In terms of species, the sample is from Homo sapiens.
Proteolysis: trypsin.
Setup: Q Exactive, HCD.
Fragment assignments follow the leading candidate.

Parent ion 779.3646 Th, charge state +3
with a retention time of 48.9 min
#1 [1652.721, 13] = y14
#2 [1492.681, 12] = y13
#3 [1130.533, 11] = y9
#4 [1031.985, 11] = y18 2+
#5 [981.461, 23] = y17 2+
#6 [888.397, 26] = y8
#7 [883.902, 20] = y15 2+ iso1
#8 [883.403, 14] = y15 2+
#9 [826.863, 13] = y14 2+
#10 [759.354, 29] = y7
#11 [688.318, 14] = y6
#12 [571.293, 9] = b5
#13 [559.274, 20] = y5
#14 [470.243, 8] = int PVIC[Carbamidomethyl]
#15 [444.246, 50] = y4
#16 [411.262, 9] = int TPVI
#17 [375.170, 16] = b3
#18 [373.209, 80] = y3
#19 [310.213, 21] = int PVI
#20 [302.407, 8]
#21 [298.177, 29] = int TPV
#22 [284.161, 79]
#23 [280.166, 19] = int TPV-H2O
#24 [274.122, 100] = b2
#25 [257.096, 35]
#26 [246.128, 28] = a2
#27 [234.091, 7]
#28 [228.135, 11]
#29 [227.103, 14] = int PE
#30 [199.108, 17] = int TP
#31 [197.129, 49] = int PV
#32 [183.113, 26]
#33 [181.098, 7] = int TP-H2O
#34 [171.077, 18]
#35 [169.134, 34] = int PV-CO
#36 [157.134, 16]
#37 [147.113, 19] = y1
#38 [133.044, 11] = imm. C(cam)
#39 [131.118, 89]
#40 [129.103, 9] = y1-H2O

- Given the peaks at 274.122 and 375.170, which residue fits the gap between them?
  The residue mass of threonine (T) is 101.048, which matches the gap of 101.048.

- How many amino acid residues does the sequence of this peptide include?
  The peptide is 20 residues long.

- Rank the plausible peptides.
  LC[Carbamidomethyl]TPVIC[Carbamidomethyl]SSSTK[GG]EAEDAPEK
Reliability: very high, 99%
Alternative assignments: n/a

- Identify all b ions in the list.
  b2, b3 and b5.

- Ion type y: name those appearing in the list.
  y1, y3, y4, y5, y6, y7, y8, y9, y13, y14, y15, y17 and y18.

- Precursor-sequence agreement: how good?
  Since the calculated m/z is 779.3630, the error works out to +2.1 ppm.

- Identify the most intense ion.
  The ion at m/z 274.122 is b2, corresponding to the first 2 residues (LC), charge 1+.